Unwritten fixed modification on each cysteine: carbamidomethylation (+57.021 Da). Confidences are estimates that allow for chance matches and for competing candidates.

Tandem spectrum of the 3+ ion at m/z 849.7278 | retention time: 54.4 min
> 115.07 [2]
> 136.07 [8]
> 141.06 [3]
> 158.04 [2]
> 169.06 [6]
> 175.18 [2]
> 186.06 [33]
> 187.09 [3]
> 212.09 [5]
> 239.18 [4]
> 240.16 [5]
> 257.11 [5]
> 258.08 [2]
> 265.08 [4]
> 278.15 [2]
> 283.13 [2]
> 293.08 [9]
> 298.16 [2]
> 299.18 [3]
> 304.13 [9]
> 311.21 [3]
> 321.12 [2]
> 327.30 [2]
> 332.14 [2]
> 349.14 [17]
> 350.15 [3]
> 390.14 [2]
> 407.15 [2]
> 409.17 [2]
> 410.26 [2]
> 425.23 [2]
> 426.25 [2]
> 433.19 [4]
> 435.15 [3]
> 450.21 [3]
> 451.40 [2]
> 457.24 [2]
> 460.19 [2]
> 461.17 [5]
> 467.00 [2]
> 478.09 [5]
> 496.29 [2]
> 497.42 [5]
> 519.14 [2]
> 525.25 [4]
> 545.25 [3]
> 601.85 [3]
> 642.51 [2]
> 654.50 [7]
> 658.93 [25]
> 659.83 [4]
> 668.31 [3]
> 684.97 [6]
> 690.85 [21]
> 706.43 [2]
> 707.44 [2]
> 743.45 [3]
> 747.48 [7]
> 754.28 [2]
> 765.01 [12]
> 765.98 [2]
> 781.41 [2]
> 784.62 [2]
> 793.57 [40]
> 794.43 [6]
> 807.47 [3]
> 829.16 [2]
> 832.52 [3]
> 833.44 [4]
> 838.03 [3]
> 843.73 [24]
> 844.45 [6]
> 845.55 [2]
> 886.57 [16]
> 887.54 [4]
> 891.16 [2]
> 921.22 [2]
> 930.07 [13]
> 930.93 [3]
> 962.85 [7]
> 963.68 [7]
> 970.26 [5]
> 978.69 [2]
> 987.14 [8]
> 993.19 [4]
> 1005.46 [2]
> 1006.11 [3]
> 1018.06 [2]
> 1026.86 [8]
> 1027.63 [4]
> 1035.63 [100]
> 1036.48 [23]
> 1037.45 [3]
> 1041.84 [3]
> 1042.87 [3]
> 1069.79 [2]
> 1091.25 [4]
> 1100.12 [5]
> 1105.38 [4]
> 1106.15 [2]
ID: ANYEPNSWGPDGGPRENPTIGYR - 0.99
PTMs: none
Formula: C111H159N33O37
Precursor mass error: +1.6 ppm
Intensity explained: 53%
Bonds covered: 11 of 22
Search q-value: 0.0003
Identified fragments: 175.18 y1; 706.43 y6; 658.93 y12²⁺; 765.01 y14²⁺; 793.57 y15²⁺; 886.57 y16²⁺; 930.07 y17²⁺; 987.14 y18²⁺; 1035.63 y19²⁺; 690.85 y19³⁺; 1100.12 y20²⁺; 186.06 b2; 349.14 b3; 461.17 b4-NH3; 843.73 prec-H2O³⁺; 136.07 Imm-Y; 350.15 b3 M+1

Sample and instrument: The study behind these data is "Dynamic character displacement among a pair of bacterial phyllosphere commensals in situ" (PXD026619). The study covers Rhizobium sp. Leaf68 and Sphingomonas sp. Leaf257. The sample was digested using trypsin. Instrument and fragmentation method: Orbitrap Fusion, HCD. Fragments were measured at unit resolution, so match them within 0.5 m/z.